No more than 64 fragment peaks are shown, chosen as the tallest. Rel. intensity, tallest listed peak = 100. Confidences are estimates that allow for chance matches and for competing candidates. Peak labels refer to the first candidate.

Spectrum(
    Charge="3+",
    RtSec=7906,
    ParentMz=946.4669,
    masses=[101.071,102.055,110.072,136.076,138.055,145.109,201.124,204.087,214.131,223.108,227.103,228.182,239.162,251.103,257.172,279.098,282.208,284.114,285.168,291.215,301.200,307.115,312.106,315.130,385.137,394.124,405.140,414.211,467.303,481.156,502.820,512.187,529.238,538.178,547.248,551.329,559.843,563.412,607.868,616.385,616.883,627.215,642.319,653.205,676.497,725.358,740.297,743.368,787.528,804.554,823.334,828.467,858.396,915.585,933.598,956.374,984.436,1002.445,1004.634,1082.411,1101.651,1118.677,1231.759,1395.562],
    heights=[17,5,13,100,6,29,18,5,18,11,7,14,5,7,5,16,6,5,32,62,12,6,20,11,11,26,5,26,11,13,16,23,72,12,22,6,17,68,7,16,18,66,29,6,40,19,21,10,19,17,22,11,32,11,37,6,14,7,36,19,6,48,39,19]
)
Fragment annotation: y1 +K[iTRAQ4plex] at 291.215, y2 +K[iTRAQ4plex] at 563.412, y2(2+) at 282.208, y3 +L at 676.497, y4 +Q at 804.554, y5 +E at 933.598, y5(2+) at 467.303, y6 +A at 1004.634, y6(2+) at 502.820, y7 +N at 1118.677, y7(2+) at 559.843, y8 +L at 1231.759, y8(2+) at 616.385, b1 +[iTRAQ4plex]-S[Phospho] at 312.106, b3 +AE at 512.187, b4 +D at 627.215, b5 +L at 740.297, b7 +TD at 956.374, y4-NH3 at 787.528, y5-H2O at 915.585, y7-NH3 at 1101.651, y7-NH3(2+) at 551.329, y8-NH3(2+) at 607.868, b2-H3PO4 at 285.168, b3-H3PO4 at 414.211, b4-H3PO4 at 529.238, b5-H3PO4 at 642.319, b6-H3PO4 at 743.368, b6-H2O at 823.334, b7-H3PO4 at 858.396, b9-H3PO4 at 1002.445, b9-H2O at 1082.411, b12-H3PO4 at 1395.562, a1 at 284.114, internal SY-CO at 223.108, internal SY at 251.103, internal YD at 279.098, internal NAE at 315.130, internal YDD at 394.124, internal SYDD at 481.156, imm Q at 101.071, imm E at 102.055, imm Y at 136.076, tag ion at 145.109, y8(2+) 13C at 616.883
Putative peptide: [iTRAQ4plex]-S[Phospho]AEDLTDGSYDDILNAEQLK[iTRAQ4plex]K[iTRAQ4plex] (0.99)
Mods: an iTRAQ 4-plex tag on the N-terminus, phosphorylation on S1, an iTRAQ 4-plex tag on K20 and an iTRAQ 4-plex tag on K21 | Calculated mass: 2836.3745 Da | Precursor error: +1.5 ppm | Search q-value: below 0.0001 | Measured neutral mass: 2836.379 Da | Residues whose order the peaks leave open: A2-E3, T6-D7, G8-I13

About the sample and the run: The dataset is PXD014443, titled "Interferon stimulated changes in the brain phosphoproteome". The biological material was derived from Mus musculus. Sample conditions: material: primary astrocytes; extract: singly phosphorylated peptides; fraction: 2. Protease for the digest: trypsin. Acquisition instrument: Q Exactive.